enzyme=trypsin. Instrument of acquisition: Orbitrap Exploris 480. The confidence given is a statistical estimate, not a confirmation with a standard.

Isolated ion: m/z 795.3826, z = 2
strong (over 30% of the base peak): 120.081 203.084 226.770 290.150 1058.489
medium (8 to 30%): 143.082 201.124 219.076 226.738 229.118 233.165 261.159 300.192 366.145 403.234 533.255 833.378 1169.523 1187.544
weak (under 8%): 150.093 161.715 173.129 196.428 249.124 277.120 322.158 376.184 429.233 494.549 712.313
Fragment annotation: 1058.49 is y9+; 290.15 is b2+; 120.08 is immonium F; 403.23 is b3+; 143.08 is b1+; 233.17 is int(FI-CO); 261.16 is int(FI); 533.26 is y5+; 1169.52 is y10-H2O+; 833.38 is y7+
Putative peptide: (+43.01)-VFIEPQNWADAEK
Assignment confidence: 0.85
Other contenders: none of these (0.15)
Modifications: carbamylation on the N-terminus | Molecular formula: C72H104N18O23 | Error: -1.0 ppm | Share of listed intensity explained: 47% | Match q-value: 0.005 | Neutral mass: 1588.751 Da